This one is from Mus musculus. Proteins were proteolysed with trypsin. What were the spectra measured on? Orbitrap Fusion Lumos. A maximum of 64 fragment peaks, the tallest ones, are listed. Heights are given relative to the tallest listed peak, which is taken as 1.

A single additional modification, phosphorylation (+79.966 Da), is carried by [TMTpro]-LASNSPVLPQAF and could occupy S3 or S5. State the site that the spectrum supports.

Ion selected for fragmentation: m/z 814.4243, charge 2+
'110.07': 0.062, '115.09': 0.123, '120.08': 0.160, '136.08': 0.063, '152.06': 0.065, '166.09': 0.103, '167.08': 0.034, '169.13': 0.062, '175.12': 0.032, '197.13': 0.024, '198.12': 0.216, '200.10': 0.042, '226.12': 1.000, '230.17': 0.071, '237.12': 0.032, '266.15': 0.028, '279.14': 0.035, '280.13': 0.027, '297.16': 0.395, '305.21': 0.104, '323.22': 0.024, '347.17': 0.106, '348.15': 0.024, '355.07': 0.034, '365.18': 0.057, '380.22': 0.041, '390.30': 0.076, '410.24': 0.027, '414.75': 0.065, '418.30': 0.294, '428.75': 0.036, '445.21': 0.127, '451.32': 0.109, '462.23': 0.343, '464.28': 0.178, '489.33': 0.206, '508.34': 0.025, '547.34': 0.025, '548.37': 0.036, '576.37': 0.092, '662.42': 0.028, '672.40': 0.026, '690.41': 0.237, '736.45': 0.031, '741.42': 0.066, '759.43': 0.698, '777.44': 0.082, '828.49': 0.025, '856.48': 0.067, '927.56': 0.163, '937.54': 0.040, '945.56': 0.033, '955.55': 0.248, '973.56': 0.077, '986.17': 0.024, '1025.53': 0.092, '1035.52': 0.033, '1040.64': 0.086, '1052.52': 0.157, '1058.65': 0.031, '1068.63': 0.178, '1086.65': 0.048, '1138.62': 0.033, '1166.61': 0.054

What is seen for b3+ at 576.37 and b4+ at 690.41 fits S5 and does not fit S3. Answer: S5 ([TMTpro]-LASNS[Phospho]PVLPQAF).

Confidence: 0.99
Peaks accounted for: 120.08: imm(F); 166.09: y1+; 169.13: int(PV-CO); 197.13: int(PV); 198.12: int(PQ-CO); 200.10: int(QA); 226.12: int(PQ); 237.12: y2+; 297.16: int(PQA); 305.21: cleaved tag; 347.17: y3-H2O+; 348.15: y3-NH3+; 365.18: y3+; 390.30: a1+; 410.24: int(LPQA); 418.30: b1+; 445.21: y4-NH3+; 462.23: y4+; 489.33: b2+; 548.37: a3+; 576.37: b3+; 662.42: a4+; 672.40: b4-H2O+; 690.41: b4+; 759.43: b5-H3PO4+; 856.48: b6-H3PO4+; 955.55: b7-H3PO4+; 1035.52: b7-H2O+; 1068.63: b8-H3PO4+; 1138.62: a8+; 1166.61: b8+